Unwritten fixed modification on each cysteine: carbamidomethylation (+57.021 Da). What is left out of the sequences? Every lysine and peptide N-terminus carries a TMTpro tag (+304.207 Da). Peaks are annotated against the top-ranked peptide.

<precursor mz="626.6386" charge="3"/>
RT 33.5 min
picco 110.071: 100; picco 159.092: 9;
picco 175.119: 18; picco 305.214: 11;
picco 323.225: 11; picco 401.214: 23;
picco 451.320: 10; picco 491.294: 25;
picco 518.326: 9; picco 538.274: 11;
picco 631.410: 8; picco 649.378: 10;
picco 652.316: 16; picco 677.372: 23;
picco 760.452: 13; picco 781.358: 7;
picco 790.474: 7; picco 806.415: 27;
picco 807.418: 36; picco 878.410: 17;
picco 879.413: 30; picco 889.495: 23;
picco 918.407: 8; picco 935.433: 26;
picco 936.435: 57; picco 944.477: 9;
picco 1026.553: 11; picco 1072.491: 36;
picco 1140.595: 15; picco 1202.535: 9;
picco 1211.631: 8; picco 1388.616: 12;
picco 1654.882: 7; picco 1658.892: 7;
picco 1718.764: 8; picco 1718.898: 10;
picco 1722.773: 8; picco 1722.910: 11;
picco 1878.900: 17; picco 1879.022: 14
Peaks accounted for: y1 +R (175.119) | y3 +PE (401.214) | y4 +H (538.274) | y5 +N (652.316) | y6 +E (781.358) | y7 +P (878.410) | y8 +G (935.433) | y9 +H (1072.491) | b1 +W (491.294) | b2 +W (677.372) | b3 +E (806.415) | y8-NH3 (918.407) | a2 (649.378) | immonium H (110.071) | immonium W (159.092) | whole tag (305.214)
Proposed sequence: WWEHGPENHPER (99%)
Molecular formula: C79[13C]7H117N23[15N]2O23
Calculated mass: 1876.8930 Da
Error: +0.5 ppm
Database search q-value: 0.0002
Protein match: Ryanodine receptor 2 (Ryr2, B0LPN4)
Protein positions: 3241-3252
Measured neutral mass: 1876.894 Da

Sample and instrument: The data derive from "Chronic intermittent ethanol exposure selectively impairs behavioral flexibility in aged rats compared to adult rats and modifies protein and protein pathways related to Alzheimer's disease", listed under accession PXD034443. Species sampled: Rattus norvegicus. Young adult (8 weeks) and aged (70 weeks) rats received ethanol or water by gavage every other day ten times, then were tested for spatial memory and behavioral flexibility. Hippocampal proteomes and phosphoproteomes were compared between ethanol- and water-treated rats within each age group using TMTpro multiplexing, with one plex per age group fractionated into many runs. Experimental condition: material: hippocampus; time: aged (70 weeks old at start); tmt mix: ethanol gavage and water gavage rats; fraction: 22. Protease used: trypsin. Instrument | Q Exactive HF.